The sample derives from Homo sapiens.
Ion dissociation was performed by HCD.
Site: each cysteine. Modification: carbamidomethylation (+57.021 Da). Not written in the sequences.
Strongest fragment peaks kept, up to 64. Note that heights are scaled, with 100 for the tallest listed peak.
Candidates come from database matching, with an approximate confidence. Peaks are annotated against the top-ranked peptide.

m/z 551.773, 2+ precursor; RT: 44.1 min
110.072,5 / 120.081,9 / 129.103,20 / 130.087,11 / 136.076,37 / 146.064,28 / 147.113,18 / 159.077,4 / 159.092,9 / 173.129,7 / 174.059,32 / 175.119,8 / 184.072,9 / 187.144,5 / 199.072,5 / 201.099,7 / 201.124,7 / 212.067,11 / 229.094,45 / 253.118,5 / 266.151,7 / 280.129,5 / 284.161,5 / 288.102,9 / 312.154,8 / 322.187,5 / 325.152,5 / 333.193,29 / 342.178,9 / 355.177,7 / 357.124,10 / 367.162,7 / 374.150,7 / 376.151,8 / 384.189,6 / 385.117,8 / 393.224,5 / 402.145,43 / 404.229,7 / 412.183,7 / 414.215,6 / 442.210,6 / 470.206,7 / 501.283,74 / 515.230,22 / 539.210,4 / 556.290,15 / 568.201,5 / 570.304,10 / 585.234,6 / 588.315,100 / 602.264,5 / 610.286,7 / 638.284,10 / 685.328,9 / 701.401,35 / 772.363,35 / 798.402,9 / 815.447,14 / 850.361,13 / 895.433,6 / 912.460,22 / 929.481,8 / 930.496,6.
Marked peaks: 129.10 is y(1)-H2O, 130.09 is y(1)-NH3, 146.06 is a(1), 147.11 is y(1), 159.09 is immonium W, 173.13 is int(LS-CO), 174.06 is b(1), 201.10 is int(NN-CO), 201.12 is int(LS), 229.09 is int(NN), 288.10 is b(2), 333.19 is y(2), 342.18 is int(NNL), 355.18 is int(PAW), 374.15 is a(3), 385.12 is b(3)-NH3, 402.15 is b(3), 404.23 is y(3), 442.21 is int(SPAW), 501.28 is y(4), 515.23 is b(4), 570.30 is y(5)-H2O, 585.23 is b(5)-NH3, 588.32 is y(5), 602.26 is b(5), 701.40 is y(6), 815.45 is y(7), 912.46 is y(8)-NH3, 929.48 is y(8)
Proposed peptide: (ac)-MNNLSPAWK
Reliability: very high, 99%
Next best: none
Matched intensity: 66%
Backbone bonds with an ion: 8 of 8
Source protein: Copine-4 (CPNE4, Q96A23)
Protein positions: 200-208
Stretches of unproven order: none